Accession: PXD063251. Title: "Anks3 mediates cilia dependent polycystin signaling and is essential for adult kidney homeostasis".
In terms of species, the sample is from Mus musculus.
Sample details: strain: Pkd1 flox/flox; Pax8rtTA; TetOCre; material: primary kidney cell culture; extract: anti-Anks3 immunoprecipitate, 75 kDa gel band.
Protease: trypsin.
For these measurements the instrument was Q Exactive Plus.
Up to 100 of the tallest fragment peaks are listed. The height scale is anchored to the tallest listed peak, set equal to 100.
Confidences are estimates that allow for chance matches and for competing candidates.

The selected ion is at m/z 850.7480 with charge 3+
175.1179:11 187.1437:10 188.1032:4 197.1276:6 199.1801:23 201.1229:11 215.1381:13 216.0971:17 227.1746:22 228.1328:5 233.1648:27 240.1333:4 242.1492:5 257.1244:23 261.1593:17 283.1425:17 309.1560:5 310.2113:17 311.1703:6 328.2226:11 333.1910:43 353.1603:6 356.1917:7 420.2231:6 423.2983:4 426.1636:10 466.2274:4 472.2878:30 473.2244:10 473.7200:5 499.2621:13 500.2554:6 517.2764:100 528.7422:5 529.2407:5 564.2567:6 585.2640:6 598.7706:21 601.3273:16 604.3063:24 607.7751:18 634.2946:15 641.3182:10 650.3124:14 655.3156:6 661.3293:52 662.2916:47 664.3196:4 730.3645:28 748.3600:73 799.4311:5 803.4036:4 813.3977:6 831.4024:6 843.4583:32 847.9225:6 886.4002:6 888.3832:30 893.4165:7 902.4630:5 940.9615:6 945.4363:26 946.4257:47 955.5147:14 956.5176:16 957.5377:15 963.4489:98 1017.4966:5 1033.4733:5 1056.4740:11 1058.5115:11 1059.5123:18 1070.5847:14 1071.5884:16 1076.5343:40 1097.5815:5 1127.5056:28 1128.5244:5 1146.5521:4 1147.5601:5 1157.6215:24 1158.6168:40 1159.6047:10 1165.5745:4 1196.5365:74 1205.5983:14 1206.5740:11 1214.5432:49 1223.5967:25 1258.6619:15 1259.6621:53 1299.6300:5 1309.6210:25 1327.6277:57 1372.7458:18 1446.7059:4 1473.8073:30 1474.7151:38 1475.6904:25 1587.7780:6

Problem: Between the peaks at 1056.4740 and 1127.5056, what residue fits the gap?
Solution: For a gap of 71.0316, the match is alanine (A), with residue mass 71.0371.

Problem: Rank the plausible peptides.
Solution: YFDVHPEPAASLFLNTSGSPSWK (secure, 99%)

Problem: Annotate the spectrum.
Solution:
- NT-CO internal, 188.1032
- SL internal, 201.1229
- NT internal, 216.0971
- LN internal, 228.1328
- LF-CO internal, 233.1648
- PAA internal, 240.1333
- LF internal, 261.1593
- a(2), 283.1425
- y(2), 333.1910
- y(3), 420.2231
- b(3), 426.1636
- PEPAA internal, 466.2274
- y(9)-H2O^2, 473.2244
- y(9)-NH3^2, 473.7200
- y(4)-H2O, 499.2621
- y(4), 517.2764
- b(9)^2, 528.7422
- b(9)^2 isotope, 529.2407
- b(10)^2, 564.2567
- b(11)-H2O^2, 598.7706
- y(5), 604.3063
- b(11)^2, 607.7751
- a(5), 634.2946
- b(12)-H2O^2, 655.3156
- y(6), 661.3293
- b(5), 662.2916
- b(12)^2, 664.3196
- y(7), 748.3600
- y(8)-H2O, 831.4024
- b(7), 888.3832
- b(16)-NH3^2, 893.4165
- y(9)-H2O, 945.4363
- y(9)-NH3, 946.4257
- y(9), 963.4489
- b(9), 1056.4740
- y(10)-NH3, 1059.5123
- y(10), 1076.5343
- b(10), 1127.5056
- b(11)-H2O, 1196.5365
- y(11)-H2O, 1205.5983
- y(11)-NH3, 1206.5740
- b(11), 1214.5432
- y(11), 1223.5967
- a(12), 1299.6300
- b(12)-H2O, 1309.6210
- b(12), 1327.6277
- b(14), 1587.7780

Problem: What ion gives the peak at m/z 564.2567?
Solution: m/z 564.2567 is identified as b(10)^2, representing the first 10 residues (YFDVHPEPAA), charge 2+.

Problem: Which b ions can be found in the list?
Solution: b3, b5, b7, b9, b10, b11, b12 and b14.